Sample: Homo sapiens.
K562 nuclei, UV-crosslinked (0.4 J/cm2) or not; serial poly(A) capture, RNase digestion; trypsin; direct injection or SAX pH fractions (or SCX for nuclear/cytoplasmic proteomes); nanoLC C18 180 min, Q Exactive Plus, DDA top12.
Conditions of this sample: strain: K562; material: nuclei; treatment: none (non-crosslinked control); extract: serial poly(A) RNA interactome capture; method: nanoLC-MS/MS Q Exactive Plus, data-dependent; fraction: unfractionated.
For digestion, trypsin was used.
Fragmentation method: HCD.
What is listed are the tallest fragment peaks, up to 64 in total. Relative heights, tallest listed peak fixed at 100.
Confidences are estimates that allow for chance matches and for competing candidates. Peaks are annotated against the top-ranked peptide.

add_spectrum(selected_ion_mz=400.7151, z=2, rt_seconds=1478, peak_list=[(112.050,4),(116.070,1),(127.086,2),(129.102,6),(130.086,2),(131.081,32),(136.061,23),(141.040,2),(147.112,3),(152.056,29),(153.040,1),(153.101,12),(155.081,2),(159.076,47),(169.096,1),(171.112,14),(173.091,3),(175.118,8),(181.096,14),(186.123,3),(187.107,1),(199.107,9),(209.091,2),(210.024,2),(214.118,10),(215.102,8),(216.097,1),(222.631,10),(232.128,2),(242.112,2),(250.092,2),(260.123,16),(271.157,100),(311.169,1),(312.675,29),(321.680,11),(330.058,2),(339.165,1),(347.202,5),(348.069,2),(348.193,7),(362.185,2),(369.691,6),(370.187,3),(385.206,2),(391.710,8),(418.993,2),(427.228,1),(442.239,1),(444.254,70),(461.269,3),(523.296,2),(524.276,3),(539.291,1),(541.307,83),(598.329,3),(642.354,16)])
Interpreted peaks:
175.118: y1
347.202: y3
444.254: y4
222.631: y4++
541.307: y5
271.157: y5++
642.354: y6
321.680: y6++
159.076: b2
260.123: b3
427.228: y4-NH3
214.118: y4-NH3++
523.296: y5-H2O
524.276: y5-NH3
312.675: y6-H2O++
348.193: y7-H2O++
242.112: b3-H2O
339.165: b4-H2O
131.081: a2
232.128: a3
391.710: precursor-H2O++
155.081: internal AT-H2O
169.096: internal PA
171.112: internal TP-CO
173.091: internal AT
181.096: internal TP-H2O
199.107: internal TP
Best hit: SATPPATR
Conf.: 98%
Calculated mass: 799.4188 Da | Precursor error: -4.0 ppm | Protein match: Serine/arginine repetitive matrix protein 2 (SRRM2, Q9UQ35) | Species: Homo sapiens | Measured neutral mass: 799.416 Da | Order not fixed by the main ion series: S1-A2, A6-T7